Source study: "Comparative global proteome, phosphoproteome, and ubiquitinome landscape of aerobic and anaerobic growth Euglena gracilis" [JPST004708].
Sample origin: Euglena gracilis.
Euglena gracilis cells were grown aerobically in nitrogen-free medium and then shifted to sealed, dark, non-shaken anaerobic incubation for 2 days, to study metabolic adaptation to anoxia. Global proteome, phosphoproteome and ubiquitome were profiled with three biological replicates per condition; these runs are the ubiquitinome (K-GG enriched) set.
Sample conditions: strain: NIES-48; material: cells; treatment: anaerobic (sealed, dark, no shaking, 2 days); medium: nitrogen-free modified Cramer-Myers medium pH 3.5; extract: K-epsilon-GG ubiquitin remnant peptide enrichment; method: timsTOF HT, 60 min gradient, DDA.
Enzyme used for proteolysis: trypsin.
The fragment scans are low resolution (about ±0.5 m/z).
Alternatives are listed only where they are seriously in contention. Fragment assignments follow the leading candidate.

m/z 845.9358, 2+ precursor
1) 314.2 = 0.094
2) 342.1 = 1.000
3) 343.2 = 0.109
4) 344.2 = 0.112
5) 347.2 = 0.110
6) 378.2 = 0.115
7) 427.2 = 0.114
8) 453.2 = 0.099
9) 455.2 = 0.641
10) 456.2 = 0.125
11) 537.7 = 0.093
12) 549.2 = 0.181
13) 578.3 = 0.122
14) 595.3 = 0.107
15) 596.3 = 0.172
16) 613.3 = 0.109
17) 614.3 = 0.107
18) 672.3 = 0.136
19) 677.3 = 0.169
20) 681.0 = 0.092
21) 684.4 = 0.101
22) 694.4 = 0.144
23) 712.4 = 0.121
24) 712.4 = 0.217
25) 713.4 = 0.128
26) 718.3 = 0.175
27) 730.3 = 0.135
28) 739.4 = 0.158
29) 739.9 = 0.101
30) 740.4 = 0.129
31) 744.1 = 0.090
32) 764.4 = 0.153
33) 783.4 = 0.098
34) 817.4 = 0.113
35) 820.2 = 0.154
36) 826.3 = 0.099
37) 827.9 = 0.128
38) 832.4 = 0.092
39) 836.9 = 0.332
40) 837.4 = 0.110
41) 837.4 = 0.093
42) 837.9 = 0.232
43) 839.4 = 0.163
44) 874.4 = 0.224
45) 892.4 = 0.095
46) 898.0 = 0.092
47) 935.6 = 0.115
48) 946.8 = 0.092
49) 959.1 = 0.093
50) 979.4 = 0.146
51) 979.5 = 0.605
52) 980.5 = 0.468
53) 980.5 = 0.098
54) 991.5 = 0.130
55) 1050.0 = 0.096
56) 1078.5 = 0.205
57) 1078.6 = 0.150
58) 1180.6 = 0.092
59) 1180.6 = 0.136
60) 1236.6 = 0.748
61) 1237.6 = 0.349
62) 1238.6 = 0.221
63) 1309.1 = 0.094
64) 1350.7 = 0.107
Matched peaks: y4 549.2, y7 892.4, y8 979.5, y9 1078.5, y11 1236.6, y13++ 739.4, b3 342.1, b4 455.2, b6 613.3, b7 712.4, y7-H2O 874.4, b6-H2O 595.3, b6-NH3 596.3, b7-H2O 694.4, a3 314.2, a4 427.2, a7 684.4, parent-H2O++ 836.9, b4 isotope 456.2, b7 isotope 713.4, y8 isotope 980.5, y11 isotope 1237.6
Leading candidate: VNQIGTVSETLEC[Carbamidomethyl]IK, probability 99%
Formula: C71H123N19O26S
Calculated monoisotopic mass: 1689.8607 Da
Error: -2.2 ppm
Intensity explained: 55%
Bonds covered: 7 of 14
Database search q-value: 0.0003
Measured neutral mass: 1689.857 Da
Residues whose order the peaks leave open: V1-N2, G5-T6, E9-L11, E12-K15